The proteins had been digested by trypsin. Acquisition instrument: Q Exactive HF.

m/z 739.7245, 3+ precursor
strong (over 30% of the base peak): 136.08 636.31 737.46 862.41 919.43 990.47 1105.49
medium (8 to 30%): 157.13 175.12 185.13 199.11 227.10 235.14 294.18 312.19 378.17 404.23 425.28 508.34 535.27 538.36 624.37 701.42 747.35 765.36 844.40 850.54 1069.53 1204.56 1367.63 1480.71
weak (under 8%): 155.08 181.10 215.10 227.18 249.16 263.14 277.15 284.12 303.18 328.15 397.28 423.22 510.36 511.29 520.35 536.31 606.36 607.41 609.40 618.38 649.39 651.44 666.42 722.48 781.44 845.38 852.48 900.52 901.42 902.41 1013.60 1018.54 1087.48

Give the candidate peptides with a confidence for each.
IAQPTLLLYVDAGPETMTQR
Estimated confidence: secure
Lower-ranked matches: none

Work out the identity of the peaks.
175.12 -> y1+; 303.18 -> y2+; 404.23 -> y3+; 535.27 -> y4+; 636.31 -> y5+; 765.36 -> y6+; 862.41 -> y7+; 919.43 -> y8+; 990.47 -> y9+; 1105.49 -> y10+; 1204.56 -> y11+; 1367.63 -> y12+; 1480.71 -> y13+; 185.13 -> b2+; 511.29 -> b5+; 624.37 -> b6+; 737.46 -> b7+; 850.54 -> b8+; 1013.60 -> b9+; 747.35 -> y6-H2O+; 844.40 -> y7-H2O+; 845.38 -> y7-NH3+; 901.42 -> y8-H2O+; 902.41 -> y8-NH3+; 1087.48 -> y10-H2O+; 606.36 -> b6-H2O+; 157.13 -> a2+; 155.08 -> internal GP; 181.10 -> internal PT-H2O; 199.11 -> internal PT; 215.10 -> internal VD; 227.10 -> internal PE; 227.18 -> internal LL; 235.14 -> internal YV-CO; 249.16 -> internal LY-CO; 263.14 -> internal YV; 277.15 -> internal LY; 284.12 -> internal GPE; 328.15 -> internal PET; 378.17 -> internal YVD; 425.28 -> internal PTLL; 538.36 -> internal PTLLL; 701.42 -> internal PTLLLY; 136.08 -> Imm-Y

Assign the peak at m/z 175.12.
It is y1+ at m/z 175.12: the last residue (R), charge 1+.

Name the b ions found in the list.
b2, b5, b6, b7, b8 and b9.

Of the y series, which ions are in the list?
y1, y2, y3, y4, y5, y6, y7, y8, y9, y10, y11, y12 and y13.

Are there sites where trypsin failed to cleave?
It has none.